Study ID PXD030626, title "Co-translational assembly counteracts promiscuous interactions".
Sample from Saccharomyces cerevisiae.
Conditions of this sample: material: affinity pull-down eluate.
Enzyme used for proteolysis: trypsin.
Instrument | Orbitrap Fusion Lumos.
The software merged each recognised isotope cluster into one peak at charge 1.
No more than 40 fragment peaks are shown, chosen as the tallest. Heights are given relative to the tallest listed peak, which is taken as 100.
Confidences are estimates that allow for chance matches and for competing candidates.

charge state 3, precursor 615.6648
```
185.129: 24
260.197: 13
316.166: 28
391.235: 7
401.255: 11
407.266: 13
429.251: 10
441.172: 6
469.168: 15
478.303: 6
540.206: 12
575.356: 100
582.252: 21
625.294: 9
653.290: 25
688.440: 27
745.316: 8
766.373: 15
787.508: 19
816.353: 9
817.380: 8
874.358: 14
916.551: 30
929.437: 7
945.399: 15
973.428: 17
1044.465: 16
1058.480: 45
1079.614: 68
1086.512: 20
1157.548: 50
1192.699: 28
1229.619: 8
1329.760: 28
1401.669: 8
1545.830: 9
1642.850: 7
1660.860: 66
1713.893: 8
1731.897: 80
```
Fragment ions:
b2 185.13
y2 260.20
int PAF 316.17
y3 407.27
int LPAF 429.25
int DSEH 469.17
y4 478.30
y5 575.36
a6 625.29
b6 653.29
y6 688.44
b7 766.37
y7 787.51
y8 916.55
b8 929.44
b9 1058.48
y9 1079.61
b10 1157.55
y10 1192.70
y11 1329.76
y13 1545.83
y14-H2O 1642.85
y14 1660.86
y15-H2O 1713.89
y15 1731.90
Top hit: LADSEHLYEVLPAFIK [confident, 99%]
Modifications: none
Error: +0.3 ppm
Intensity explained: 80%
Protein: UBA domain-containing protein RUP1 (RUP1, Q12242)
Residues: 274-289
Precursor neutral mass: 1843.973 Da
Stretches of unproven order: S4-E5, I15-K16